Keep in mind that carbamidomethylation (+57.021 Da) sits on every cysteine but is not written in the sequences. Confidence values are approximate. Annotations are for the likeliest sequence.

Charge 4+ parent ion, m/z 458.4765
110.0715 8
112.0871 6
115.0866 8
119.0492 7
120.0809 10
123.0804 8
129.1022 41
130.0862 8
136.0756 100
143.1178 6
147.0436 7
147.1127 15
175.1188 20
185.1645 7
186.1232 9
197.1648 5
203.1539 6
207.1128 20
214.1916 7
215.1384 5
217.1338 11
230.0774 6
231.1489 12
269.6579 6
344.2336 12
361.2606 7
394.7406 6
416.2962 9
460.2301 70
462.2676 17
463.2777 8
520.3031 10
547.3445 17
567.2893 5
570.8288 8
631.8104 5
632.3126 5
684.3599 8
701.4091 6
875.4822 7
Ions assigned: 147.1127 is y1, 416.2962 is y3, 547.3445 is y4, 875.4822 is y7, 684.3599 is y11^2+, 129.1022 is y1-H2O, 130.0862 is y1-NH3, 207.1128 is a2, 112.0871 is R-NH3 immonium, 136.0756 is Y immonium
Peptide candidates: {"YAN[Deamidated]NSNYKNDVMIRK": "45%", "YANN[Deamidated]SNYKNDVMIRK": "40%", "other": "15%"}
Observed mass: 1829.877 Da

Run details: Source organism: Homo sapiens. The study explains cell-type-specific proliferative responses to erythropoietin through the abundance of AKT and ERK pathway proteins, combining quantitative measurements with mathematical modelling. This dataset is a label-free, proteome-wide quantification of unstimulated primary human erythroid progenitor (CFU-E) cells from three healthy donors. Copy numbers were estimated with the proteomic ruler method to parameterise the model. Sample conditions: strain: primary erythroid progenitor (CFU-E) cells; material: whole cell lysate; clinical group: healthy donor; treatment: unstimulated, growth factor deprived; method: label-free LC-MS/MS, Q Exactive. Cleaved with trypsin. The technique used to fragment the peptides was HCD.